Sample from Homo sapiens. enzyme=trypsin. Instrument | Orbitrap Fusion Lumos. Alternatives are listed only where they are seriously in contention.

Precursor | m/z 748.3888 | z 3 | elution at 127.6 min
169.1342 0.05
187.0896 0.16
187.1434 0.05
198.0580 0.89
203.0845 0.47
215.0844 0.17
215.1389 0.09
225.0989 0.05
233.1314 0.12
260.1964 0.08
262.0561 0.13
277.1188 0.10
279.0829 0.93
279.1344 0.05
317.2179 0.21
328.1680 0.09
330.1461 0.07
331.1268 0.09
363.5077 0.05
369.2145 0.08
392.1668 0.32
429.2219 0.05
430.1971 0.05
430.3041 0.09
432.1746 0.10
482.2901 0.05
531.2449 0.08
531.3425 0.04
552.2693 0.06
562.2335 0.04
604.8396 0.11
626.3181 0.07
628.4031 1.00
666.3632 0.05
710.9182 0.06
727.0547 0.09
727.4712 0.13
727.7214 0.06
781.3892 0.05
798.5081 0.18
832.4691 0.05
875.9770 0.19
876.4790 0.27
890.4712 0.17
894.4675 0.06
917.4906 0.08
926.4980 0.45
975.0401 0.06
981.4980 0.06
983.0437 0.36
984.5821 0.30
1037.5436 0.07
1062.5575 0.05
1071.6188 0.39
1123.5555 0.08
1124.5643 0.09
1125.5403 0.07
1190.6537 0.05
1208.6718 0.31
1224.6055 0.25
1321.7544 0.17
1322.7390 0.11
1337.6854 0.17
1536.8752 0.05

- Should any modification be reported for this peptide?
  Yes. Modification list: oxidation on M2.

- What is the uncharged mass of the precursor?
  (m/z − 1.00728) × 3 = 2242.145 Da.

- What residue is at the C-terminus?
  Lysine [K].

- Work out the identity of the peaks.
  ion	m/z
internal IT-CO	187.1434
b2-CH4SO	215.0844
internal IT	215.1389
internal HS	225.0989
y2	260.1964
b2	279.0829
y3	317.2179
b3-CH4SO	328.1680
internal SQD	331.1268
internal AVPT	369.2145
b3	392.1668
y4	430.3041
internal TSQD	432.1746
b5-H2O	562.2335
y11(2+)	604.8396
y6	628.4031
y13(2+)	710.9182
precursor-CH4SO(3+)	727.0547
y7	727.4712
y8	798.5081
y15(2+)	832.4691
y16(2+)	875.9770
y16(2+)+i	876.4790
y17-H2O(2+)	917.4906
y17(2+)	926.4980
y18(2+)	983.0437
y9	984.5821
y10	1071.6188
y11	1208.6718
y12	1321.7544

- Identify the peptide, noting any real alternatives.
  {"MM[Oxidation]ITSQDVLHSWAVPTLGLK": "85%", "M[Oxidation]MITSQDVLHSWAVPTLGLK": "15%"}
The peaks do not settle the modification site.

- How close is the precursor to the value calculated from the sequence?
  -2.0 ppm, based on a calculated m/z of 748.3903.

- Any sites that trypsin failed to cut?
  No site was missed.

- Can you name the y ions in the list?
  y2, y3, y4, y6, y7, y8, y9, y10, y11, y12, y13, y15, y16, y17 and y18.